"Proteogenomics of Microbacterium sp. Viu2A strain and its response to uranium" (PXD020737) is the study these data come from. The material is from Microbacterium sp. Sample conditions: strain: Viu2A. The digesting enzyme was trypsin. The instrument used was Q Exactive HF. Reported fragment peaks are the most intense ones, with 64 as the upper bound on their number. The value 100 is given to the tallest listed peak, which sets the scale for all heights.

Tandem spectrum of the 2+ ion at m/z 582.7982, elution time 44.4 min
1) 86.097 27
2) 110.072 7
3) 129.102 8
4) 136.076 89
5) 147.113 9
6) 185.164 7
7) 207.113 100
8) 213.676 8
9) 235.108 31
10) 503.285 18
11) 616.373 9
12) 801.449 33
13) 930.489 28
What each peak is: 147.113 -> y1, 503.285 -> y4, 616.373 -> y5, 801.449 -> y7, 930.489 -> y8, 235.108 -> b2, 129.102 -> y1-H2O, 207.113 -> a2, 86.097 -> immonium L/I, 136.076 -> immonium Y
Putative peptide: AYEGQIDQLK
Match confidence: confident, 99%
Mods: none
Elemental formula: C51H81N13O18
Error: -0.3 ppm
Matched intensity: 94%
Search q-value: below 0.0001